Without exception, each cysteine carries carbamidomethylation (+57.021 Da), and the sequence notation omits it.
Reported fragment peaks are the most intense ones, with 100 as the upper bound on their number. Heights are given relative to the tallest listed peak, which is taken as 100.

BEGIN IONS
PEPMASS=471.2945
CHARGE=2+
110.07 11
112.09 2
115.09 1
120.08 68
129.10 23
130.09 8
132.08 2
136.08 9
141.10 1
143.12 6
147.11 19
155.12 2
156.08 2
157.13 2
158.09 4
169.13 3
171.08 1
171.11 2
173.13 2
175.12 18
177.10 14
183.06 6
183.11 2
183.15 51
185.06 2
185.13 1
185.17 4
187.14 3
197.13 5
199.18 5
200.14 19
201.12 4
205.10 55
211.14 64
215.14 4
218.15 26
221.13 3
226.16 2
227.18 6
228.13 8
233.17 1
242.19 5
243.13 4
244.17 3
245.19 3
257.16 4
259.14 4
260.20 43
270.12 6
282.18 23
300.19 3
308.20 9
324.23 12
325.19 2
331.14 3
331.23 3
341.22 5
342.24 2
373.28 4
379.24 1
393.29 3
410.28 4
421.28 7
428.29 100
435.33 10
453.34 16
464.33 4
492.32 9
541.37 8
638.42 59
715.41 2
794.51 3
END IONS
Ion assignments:
  120.08 imm F
  129.10 y1-H2O
  130.09 y1-NH3
  147.11 y1
  157.13 int(IA-CO)
  169.13 int(VP-CO)
  177.10 a2
  183.15 int(PL-CO)
  185.13 int(IA)
  197.13 int(VP)
  200.14 y2-H2O
  201.12 y2-NH3
  205.10 b2
  211.14 int(PL)
  218.15 y2
  282.18 int(PIA)
  308.20 int(PLP)
  324.23 int(LPI)
  331.23 y3
  410.28 y4-H2O
  421.28 int(PLPI)
  428.29 y4
  492.32 int(PLPIA)
  541.37 y5
  638.42 y6
  794.51 y8
Leading candidate: FGVPLPIAK (99%)
Modified residues: none
Calculated monoisotopic mass: 940.5746 Da
Precursor error: -0.2 ppm
Explained intensity: 72%
Order not fixed by the main ion series: none

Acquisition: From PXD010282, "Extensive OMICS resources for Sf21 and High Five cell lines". Organisms in this study: Spodoptera frugiperda and Trichoplusia ni. Sample conditions: strain: Sf21; material: cells; extract: tryptic peptides, high pH reversed-phase prefractionated; method: MaxQuant Andromeda peak list, HCD FTMS. Cleavage enzyme: trypsin. Note that fragments of known charge are reported as if singly charged.